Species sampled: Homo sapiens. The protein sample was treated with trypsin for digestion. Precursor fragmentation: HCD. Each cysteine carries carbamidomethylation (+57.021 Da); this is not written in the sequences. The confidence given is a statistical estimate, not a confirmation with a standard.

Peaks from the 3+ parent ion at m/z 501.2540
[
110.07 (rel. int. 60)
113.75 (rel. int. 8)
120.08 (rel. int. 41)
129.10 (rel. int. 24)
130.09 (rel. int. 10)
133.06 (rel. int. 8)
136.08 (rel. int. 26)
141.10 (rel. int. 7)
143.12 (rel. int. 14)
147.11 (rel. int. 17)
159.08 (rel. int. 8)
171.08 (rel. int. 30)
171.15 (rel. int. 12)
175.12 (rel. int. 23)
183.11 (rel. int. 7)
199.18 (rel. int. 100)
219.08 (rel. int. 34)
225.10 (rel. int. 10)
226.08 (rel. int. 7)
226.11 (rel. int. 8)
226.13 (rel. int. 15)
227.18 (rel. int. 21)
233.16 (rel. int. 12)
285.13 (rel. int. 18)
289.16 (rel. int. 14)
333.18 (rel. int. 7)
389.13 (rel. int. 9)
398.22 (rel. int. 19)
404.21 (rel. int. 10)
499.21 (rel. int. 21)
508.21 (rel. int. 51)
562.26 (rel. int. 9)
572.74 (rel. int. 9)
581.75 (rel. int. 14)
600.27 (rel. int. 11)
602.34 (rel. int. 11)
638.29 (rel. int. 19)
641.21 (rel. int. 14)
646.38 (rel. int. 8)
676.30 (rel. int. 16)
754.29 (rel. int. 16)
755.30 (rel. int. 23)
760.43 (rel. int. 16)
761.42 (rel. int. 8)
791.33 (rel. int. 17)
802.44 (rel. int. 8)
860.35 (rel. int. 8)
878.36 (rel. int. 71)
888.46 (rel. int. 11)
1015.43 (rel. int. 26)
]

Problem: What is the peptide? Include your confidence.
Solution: LILFHSDNSGENR
Confidence: 99%

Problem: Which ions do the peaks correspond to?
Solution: a2 199.18, y8 878.36, immonium H 110.07, y9^2 508.21, immonium F 120.08, y9 1015.43, y1 175.12, b2 227.18, y9-H2O^2 499.21, y11^2 638.29, internal LFH 398.22, internal FH 285.13, y7 791.33, y6 676.30, y2 289.16, y10^2 581.75, internal HS 225.10, y5 562.26, y10-H2O^2 572.74, y8-H2O 860.35

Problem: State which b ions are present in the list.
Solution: b2.